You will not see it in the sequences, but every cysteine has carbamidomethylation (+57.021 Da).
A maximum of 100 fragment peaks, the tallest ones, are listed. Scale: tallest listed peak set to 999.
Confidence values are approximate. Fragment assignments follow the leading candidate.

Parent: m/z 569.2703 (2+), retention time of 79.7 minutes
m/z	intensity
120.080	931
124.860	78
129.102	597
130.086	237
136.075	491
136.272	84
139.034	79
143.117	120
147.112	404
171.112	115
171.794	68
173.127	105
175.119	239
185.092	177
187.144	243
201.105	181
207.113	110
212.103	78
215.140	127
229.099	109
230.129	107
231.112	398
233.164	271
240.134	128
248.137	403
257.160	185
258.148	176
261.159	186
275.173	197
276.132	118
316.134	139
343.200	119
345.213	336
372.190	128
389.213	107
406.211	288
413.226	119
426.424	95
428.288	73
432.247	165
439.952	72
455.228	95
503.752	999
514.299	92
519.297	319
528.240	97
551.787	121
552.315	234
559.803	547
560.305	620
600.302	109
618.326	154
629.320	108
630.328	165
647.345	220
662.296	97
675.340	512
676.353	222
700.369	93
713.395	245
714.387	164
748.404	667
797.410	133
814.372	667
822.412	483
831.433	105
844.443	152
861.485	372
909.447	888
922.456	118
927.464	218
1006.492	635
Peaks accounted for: 120.080 is imm F | 129.102 is y1-18 | 130.086 is y1-17 | 147.112 is y1 | 201.105 is a2 | 229.099 is b2 | 316.134 is b3 | 345.213 is y3 | 432.247 is y4 | 455.228 is y8^2 | 503.752 is y9^2 | 618.326 is y5 | 662.296 is int PSFGWS | 675.340 is y6 | 822.412 is y7 | 909.447 is y8 | 1006.492 is y9
Sequence: MPSFGWSPTK, near certain, 99%
Elemental formula: C53H76N12O14S; Monoisotopic mass: 1136.5325 Da; Precursor mass error: -5.6 ppm; Share of listed intensity explained: 39%; Bond coverage: 8 of 9; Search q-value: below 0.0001; Order taken from the database: P8-T9
Another precursor seems to contribute: QFLTQLMQK, 2+, precursor 568.81. Ions: 275.173 is y2 | 276.132 is b2 | 406.211 is y3 | 519.297 is y4 | 748.404 is y6 | 861.485 is y7

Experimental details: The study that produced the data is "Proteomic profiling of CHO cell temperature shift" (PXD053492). Organism: Cricetulus griseus. Enzymatic digestion was performed using trypsin. Instrument = Orbitrap Eclipse; fragmentation = HCD.